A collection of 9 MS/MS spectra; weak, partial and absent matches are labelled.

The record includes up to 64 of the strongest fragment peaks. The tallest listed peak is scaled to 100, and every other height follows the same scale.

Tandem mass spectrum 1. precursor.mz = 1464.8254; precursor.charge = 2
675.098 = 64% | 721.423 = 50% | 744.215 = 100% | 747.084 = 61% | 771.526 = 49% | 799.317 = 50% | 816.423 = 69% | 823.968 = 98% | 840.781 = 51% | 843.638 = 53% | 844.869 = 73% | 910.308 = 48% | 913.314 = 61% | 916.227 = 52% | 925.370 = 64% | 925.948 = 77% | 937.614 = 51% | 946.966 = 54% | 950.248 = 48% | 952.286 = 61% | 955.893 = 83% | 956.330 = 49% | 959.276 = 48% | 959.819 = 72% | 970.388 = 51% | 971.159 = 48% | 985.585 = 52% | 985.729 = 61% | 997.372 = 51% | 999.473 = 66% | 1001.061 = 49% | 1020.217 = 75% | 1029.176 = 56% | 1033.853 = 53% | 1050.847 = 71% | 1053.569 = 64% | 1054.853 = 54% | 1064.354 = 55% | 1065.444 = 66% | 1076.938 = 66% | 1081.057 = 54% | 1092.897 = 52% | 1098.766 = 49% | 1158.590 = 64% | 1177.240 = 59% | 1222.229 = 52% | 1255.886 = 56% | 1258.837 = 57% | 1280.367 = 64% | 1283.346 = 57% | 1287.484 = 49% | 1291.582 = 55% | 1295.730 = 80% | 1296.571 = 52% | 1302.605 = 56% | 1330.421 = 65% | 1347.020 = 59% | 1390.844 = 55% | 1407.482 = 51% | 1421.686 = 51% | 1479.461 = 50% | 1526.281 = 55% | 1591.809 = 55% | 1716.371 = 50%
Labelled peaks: no ion series assigned
Likeliest peptide: unassigned

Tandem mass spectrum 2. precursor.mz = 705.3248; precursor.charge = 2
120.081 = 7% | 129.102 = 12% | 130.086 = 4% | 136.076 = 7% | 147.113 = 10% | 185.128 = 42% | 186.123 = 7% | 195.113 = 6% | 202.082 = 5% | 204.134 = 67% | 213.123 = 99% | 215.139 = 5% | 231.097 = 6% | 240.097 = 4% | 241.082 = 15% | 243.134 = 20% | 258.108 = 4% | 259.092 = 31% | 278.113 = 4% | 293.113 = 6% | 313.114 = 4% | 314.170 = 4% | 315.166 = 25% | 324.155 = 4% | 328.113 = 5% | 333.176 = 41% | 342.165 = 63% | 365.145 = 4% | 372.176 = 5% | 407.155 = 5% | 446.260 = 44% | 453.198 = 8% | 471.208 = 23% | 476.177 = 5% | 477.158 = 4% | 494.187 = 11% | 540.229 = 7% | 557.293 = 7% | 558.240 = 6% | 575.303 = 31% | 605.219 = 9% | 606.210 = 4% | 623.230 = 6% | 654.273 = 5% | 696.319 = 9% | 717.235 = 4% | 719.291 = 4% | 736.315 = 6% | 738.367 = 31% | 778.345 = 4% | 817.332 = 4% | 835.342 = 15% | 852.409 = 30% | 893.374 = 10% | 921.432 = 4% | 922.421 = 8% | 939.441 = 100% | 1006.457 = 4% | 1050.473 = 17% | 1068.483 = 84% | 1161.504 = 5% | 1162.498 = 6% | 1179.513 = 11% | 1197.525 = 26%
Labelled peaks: no ion series assigned
Likeliest peptide: unassigned

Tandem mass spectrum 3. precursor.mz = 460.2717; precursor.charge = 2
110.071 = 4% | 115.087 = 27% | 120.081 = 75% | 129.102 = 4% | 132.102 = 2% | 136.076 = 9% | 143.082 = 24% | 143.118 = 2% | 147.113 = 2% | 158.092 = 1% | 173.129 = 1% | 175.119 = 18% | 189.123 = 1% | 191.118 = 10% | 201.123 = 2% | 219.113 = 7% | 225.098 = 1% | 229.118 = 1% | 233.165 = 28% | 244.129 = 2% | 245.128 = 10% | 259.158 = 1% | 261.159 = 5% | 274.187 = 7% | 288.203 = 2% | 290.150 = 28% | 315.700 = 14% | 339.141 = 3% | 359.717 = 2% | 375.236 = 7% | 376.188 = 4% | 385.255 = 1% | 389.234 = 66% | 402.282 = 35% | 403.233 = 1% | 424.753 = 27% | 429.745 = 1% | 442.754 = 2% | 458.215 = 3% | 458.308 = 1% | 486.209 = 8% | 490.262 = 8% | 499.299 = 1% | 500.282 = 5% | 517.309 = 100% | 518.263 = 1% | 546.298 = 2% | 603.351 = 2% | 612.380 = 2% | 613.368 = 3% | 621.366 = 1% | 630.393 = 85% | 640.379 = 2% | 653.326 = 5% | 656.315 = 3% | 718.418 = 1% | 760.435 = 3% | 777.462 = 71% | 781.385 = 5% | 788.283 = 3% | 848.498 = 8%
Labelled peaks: no ion series assigned
Likeliest peptide: no reliable match

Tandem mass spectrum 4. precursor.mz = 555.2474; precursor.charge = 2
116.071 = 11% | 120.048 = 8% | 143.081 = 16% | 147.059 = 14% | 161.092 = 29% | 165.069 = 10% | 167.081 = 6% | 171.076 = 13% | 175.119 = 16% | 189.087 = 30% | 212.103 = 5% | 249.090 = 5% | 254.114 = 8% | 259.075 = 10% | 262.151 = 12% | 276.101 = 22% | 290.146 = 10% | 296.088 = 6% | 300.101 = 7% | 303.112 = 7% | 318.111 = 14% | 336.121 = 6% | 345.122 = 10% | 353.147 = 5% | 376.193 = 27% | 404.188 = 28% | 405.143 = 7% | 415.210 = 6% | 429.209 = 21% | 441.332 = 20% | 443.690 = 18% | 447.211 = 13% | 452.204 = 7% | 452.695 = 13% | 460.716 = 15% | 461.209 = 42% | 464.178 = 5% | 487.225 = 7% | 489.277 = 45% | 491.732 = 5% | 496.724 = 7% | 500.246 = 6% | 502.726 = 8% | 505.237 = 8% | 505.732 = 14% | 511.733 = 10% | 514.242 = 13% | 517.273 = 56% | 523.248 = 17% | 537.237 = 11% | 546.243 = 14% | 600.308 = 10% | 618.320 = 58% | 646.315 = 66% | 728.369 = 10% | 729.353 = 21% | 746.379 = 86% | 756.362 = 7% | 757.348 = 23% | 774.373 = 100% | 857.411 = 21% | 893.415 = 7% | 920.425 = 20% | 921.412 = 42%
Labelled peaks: no ion series assigned
Likeliest peptide: none found

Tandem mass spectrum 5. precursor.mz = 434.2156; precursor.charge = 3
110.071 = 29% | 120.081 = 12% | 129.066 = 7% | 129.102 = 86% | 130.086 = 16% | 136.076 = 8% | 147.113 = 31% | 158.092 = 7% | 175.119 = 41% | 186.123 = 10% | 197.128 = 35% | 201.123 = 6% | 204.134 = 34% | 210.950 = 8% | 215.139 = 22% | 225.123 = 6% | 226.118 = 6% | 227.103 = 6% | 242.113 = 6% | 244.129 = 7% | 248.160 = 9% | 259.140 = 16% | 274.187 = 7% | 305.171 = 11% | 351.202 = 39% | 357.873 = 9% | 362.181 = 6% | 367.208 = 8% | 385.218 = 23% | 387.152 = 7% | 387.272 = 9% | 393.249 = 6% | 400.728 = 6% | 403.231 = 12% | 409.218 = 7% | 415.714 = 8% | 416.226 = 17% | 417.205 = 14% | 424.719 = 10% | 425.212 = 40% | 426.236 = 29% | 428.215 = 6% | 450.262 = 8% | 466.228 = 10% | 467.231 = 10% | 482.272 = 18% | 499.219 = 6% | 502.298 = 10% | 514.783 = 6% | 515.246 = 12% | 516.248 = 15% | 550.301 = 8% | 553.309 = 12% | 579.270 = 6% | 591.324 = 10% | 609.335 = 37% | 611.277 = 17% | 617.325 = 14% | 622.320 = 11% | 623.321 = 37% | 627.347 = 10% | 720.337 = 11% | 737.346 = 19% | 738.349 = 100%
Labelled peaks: 110.071 is Imm-H; 136.076 is Imm-Y; 158.092 is y1-NH3; 175.119 is y1; 409.218 is y3; 428.215 is precursor-H2O+++; 482.272 is b4; 553.309 is b5; 611.277 is y5
Likeliest peptide: RLPDAHSDYAR
P(correct): 55%

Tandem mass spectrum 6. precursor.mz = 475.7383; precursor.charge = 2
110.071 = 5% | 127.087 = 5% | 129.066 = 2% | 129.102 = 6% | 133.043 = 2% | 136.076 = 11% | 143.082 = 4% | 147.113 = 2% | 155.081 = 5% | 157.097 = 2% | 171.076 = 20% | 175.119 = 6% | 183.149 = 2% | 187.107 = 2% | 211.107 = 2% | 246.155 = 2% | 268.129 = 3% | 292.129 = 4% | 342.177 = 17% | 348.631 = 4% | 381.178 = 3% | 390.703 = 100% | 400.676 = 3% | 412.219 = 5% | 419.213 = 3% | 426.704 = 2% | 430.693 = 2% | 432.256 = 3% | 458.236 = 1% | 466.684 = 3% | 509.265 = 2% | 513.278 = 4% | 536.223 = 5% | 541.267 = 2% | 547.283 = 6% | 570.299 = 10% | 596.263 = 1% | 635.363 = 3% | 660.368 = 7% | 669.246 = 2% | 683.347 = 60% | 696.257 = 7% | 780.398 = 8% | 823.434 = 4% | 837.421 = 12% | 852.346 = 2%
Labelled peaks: no ion series assigned
Likeliest peptide: none found

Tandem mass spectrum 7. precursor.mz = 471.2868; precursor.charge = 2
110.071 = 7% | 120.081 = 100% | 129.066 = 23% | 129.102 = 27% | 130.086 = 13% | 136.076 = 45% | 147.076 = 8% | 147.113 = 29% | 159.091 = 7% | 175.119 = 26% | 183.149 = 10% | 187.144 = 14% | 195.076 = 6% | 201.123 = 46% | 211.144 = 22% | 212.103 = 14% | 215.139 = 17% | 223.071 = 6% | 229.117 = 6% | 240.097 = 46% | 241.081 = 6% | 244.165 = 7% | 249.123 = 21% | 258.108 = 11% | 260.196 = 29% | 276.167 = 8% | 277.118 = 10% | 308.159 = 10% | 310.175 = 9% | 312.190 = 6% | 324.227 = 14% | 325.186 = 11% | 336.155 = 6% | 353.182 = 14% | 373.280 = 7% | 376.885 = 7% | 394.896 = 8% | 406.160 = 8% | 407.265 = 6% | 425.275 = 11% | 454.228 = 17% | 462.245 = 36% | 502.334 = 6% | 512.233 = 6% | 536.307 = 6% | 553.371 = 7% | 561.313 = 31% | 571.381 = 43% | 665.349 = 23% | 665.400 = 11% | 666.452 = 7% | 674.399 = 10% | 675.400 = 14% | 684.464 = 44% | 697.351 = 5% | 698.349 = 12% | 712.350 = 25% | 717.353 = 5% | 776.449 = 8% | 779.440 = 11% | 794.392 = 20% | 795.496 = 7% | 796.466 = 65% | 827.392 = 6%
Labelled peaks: 129.102 is y1-H2O; 130.086 is y1-NH3; 147.113 is y1; 240.097 is b2-H2O; 241.081 is b2-NH3; 258.108 is b2; 260.196 is y2; 312.190 is LTP internal; 324.227 is PLI internal; 353.182 is b3-H2O; 373.280 is y3; 425.275 is LTPL internal; 454.228 is b4-H2O; 553.371 is y5-H2O; 571.381 is y5; 665.349 is b6-NH3; 666.452 is y6-H2O; 684.464 is y6; 795.496 is y7-NH3
Likeliest peptide: EQLTPLIK
P(correct): 85%

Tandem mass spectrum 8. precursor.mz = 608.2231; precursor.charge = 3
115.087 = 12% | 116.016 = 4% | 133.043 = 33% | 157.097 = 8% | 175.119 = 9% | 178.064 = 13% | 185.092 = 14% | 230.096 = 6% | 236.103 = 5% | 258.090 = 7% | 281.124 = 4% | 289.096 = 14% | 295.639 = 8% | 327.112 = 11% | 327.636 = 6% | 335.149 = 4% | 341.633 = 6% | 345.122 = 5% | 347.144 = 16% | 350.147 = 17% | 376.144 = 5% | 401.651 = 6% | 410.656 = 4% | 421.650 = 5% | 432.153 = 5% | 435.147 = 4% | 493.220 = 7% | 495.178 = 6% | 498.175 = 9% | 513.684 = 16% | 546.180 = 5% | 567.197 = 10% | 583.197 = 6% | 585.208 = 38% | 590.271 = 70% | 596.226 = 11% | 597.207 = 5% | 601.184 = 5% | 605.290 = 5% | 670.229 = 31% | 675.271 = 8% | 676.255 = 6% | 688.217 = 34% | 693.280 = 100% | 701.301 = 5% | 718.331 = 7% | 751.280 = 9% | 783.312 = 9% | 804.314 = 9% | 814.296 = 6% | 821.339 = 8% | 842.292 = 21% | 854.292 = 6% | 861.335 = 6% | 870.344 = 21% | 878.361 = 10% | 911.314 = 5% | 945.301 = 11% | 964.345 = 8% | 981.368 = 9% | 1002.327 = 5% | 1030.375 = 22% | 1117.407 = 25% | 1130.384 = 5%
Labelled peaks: 133.043 is Imm-C(cam); 175.119 is y1; 281.124 is b2; 327.112 is C[+57.0215]SP-H2O internal; 335.149 is y2; 345.122 is C[+57.0215]SP internal; 347.144 is y5++; 421.650 is b7++; 495.178 is y3; 596.226 is y4; 601.184 is b4; 675.271 is y5-H2O; 676.255 is y5-NH3; 688.217 is b5; 693.280 is y5; 804.314 is y6-NH3; 814.296 is a7; 821.339 is y6; 842.292 is b7; 964.345 is y7-NH3; 981.368 is y7; 1002.327 is b8; 1130.384 is b9
Likeliest peptide: [+42.0106]-THC[+57.0215]C[+57.0215]SPGC[+57.0215]QPTC[+57.0215]C[+57.0215]R
P(correct): 99%

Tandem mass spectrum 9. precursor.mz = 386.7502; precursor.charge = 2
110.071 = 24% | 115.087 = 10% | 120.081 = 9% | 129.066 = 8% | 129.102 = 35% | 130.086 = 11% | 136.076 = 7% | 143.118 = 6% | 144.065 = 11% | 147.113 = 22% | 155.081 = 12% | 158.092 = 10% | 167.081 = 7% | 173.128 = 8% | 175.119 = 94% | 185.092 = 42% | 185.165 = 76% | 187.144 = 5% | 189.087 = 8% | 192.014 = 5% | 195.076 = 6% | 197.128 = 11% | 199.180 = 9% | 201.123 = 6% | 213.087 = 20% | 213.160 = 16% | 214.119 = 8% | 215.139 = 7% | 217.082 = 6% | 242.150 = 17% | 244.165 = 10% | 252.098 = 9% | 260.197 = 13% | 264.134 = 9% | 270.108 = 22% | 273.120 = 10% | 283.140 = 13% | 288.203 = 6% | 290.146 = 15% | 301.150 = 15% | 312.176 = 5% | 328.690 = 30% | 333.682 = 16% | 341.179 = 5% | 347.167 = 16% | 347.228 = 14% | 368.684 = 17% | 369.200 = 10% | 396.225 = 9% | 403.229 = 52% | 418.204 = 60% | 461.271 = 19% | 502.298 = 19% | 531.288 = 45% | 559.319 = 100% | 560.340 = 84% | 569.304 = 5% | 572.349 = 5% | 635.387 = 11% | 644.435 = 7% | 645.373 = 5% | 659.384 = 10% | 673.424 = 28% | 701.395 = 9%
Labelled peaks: 129.102 is y1-H2O; 130.086 is y1-NH3; 147.113 is y1; 185.165 is a2; 213.160 is b2; 260.197 is y2; 283.140 is VNS-H2O internal; 301.150 is VNS internal; 347.228 is y3; 461.271 is y4; 560.340 is y5; 673.424 is y6
Likeliest peptide: VIVNSLK
P(correct): 95%

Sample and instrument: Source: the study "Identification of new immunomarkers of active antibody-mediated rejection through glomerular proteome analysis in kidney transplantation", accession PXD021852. The origin of the sample is Homo sapiens. enzyme=trypsin. The mass spectrometer used for acquisition was Orbitrap Fusion Lumos.